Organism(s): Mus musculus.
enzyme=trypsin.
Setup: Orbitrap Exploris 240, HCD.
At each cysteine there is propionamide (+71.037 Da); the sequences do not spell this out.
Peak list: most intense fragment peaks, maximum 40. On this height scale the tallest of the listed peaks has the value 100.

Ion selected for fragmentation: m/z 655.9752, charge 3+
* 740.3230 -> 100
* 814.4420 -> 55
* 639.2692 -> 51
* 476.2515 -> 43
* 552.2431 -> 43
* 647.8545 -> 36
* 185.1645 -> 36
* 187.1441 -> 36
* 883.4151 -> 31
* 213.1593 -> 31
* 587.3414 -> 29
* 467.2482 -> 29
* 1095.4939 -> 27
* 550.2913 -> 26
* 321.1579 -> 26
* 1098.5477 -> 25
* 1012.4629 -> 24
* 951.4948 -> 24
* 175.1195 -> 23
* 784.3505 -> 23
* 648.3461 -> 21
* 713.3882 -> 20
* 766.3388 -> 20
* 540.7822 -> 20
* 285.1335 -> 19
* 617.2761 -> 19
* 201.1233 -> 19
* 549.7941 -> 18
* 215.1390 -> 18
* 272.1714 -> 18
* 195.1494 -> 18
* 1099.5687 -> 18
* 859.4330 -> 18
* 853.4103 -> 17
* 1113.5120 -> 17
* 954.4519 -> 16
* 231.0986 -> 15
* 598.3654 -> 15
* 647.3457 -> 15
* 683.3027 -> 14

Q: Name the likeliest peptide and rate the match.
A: KEDFYTVETITSGSSCK 99%

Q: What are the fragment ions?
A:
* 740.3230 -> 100 y(7)
* 814.4420 -> 55 unassigned
* 639.2692 -> 51 y(6)
* 476.2515 -> 43 unassigned
* 552.2431 -> 43 y(5)
* 647.8545 -> 36 unassigned
* 185.1645 -> 36 unassigned
* 187.1441 -> 36 unassigned
* 883.4151 -> 31 b(7)
* 213.1593 -> 31 unassigned
* 587.3414 -> 29 unassigned
* 467.2482 -> 29 unassigned
* 1095.4939 -> 27 b(9)-H2O
* 550.2913 -> 26 unassigned
* 321.1579 -> 26 y(2)
* 1098.5477 -> 25 unassigned
* 1012.4629 -> 24 b(8)
* 951.4948 -> 24 unassigned
* 175.1195 -> 23 unassigned
* 784.3505 -> 23 b(6)
* 648.3461 -> 21 unassigned
* 713.3882 -> 20 unassigned
* 766.3388 -> 20 b(6)-H2O
* 540.7822 -> 20 unassigned
* 285.1335 -> 19 unassigned
* 617.2761 -> 19 unassigned
* 201.1233 -> 19 unassigned
* 549.7941 -> 18 unassigned
* 215.1390 -> 18 unassigned
* 272.1714 -> 18 unassigned
* 195.1494 -> 18 unassigned
* 1099.5687 -> 18 unassigned
* 859.4330 -> 18 unassigned
* 853.4103 -> 17 y(8)
* 1113.5120 -> 17 b(9)
* 954.4519 -> 16 y(9)
* 231.0986 -> 15 unassigned
* 598.3654 -> 15 unassigned
* 647.3457 -> 15 unassigned
* 683.3027 -> 14 b(5)
Probably co-isolated: VLFHTDLVNPR (2+, m/z 655.86): 175.1195 = y(1) | 213.1593 = b(2) | 272.1714 = y(2) | 598.3654 = y(5) | 713.3882 = y(6) | 814.4420 = y(7) | 951.4948 = y(8)